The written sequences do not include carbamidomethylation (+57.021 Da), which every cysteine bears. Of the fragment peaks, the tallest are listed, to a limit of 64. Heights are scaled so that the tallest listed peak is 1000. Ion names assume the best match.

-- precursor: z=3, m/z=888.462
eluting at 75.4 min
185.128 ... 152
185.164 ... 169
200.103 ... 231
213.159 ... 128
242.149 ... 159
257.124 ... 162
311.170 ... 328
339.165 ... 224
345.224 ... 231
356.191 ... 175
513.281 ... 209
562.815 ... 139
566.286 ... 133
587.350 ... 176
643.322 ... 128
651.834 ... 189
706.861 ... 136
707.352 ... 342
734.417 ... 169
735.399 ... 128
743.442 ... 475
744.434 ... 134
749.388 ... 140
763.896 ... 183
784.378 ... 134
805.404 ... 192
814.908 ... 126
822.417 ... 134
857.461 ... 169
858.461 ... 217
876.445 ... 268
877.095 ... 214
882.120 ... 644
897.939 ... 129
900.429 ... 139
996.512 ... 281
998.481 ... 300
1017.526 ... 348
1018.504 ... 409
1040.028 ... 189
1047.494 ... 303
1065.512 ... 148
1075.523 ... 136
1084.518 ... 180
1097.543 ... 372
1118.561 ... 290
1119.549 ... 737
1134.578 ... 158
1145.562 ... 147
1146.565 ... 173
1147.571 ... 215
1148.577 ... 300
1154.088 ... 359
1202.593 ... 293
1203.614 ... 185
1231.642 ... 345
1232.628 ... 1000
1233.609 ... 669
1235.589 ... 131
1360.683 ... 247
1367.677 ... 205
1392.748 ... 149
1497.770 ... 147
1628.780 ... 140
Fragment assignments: 345.224 -> y3 +GIR, 587.350 -> y5 +LE, 743.442 -> y7 +GV, 1118.561 -> y10 +TCN, 1231.642 -> y11 +L, 1232.628 -> y22++, 200.103 -> b2 +QA, 257.124 -> b3 +G, 356.191 -> b4 +V, 1145.562 -> y20-H2O++, 339.165 -> b4-NH3, 566.286 -> b6-H2O, 814.908 -> b15-H2O++
Peptide matches:
* QAGVIDSHLVM[Oxidation]HQLTCNGVLEGIR (very likely, 90%)
Theoretical neutral mass: 2662.3319 Da
Matched intensity: 24%
Order not shown by the fragments: Q1-A2, I5-Q13, T15-N17, G18-V19, L20-E21, G22-R24

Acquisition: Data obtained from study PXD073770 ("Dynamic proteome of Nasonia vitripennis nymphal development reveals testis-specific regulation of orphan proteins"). This one is from Nasonia vitripennis. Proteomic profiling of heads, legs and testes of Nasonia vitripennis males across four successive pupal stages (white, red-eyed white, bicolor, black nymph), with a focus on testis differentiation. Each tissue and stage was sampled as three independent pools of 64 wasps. The peptides result from digestion with trypsin. Instrument | Q Exactive HF.